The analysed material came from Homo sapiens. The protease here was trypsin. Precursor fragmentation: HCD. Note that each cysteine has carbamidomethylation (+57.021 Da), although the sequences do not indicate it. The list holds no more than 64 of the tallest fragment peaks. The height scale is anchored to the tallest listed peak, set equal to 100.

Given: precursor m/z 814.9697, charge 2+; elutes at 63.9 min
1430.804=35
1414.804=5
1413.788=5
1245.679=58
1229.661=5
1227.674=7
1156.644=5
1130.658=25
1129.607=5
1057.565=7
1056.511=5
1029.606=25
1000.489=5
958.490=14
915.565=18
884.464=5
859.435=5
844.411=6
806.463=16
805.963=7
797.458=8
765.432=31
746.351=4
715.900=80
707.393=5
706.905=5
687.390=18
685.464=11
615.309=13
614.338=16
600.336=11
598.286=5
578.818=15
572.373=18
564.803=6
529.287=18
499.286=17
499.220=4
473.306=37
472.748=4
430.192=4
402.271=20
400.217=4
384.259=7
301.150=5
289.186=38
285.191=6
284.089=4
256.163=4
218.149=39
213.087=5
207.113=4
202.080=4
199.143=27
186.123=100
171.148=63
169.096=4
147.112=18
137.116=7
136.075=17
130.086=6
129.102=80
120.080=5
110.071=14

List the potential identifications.
#1 VVGKDTNVMLVALAAK (99%)

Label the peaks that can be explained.
y1 (147.112) | y2 (218.149) | y3 (289.186) | y4 (402.271) | y5 (473.306) | y6 (572.373) | y7 (685.464) | y9 (915.565) | y10 (1029.606) | y11 (1130.658) | y12 (1245.679) | y13++ (687.390) | y14 (1430.804) | y14++ (715.900) | y15++ (765.432) | b2 (199.143) | b3 (256.163) | b4 (384.259) | b5 (499.286) | b6 (600.336) | b9++ (472.748) | b10 (1057.565) | b10++ (529.287) | b11 (1156.644) | b11++ (578.818) | b12 (1227.674) | b12++ (614.338) | y1-H2O (129.102) | y1-NH3 (130.086) | y14-NH3 (1413.788) | y14-H2O++ (706.905) | y14-NH3++ (707.393) | a2 (171.148) | precursor-H2O++ (805.963) | precursor-NH3++ (806.463) | internal GK (186.123) | internal VGK (285.191) | internal GKD (301.150) | internal VGKD (400.217) | internal DTNV (430.192)